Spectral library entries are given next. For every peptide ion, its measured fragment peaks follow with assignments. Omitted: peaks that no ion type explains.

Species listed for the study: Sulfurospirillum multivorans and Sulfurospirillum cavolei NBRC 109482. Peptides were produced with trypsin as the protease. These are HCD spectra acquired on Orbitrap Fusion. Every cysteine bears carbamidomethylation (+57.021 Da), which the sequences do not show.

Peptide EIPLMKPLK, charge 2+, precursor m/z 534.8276
129.102 494 y1-H2O
130.086 158 y1-NH3
147.113 327 y1
215.139 891 a2
225.123 60 b2-H2O
243.134 143 b2
260.197 88 y2
342.185 84 int(PLM)
357.250 228 y3
413.765 999 y7^2
470.280 126 int(PLMK)
485.345 71 y4
616.386 309 y5
680.417 67 int(PLMKPL)
729.471 205 y6
826.523 634 y7
Reliability: 0.99

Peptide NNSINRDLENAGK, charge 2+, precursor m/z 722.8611
129.102 999 y1-H2O
130.086 275 y1-NH3
147.113 508 y1
186.124 164 y2-H2O
204.134 634 y2
229.093 212 b2
275.171 330 y3
316.125 109 b3
372.188 132 y4-NH3
389.215 286 y4
518.258 118 y5
608.818 128 y11^2
631.342 164 y6
665.841 122 y12^2
713.857 171 precursor-H2O^2
714.350 549 precursor-NH3^2
814.381 275 b7
927.465 146 b8
1016.513 102 y9
1056.508 495 b9
1170.548 305 b10
1213.593 241 a11
1241.588 337 b11
1298.607 240 b12
Reliability: 0.95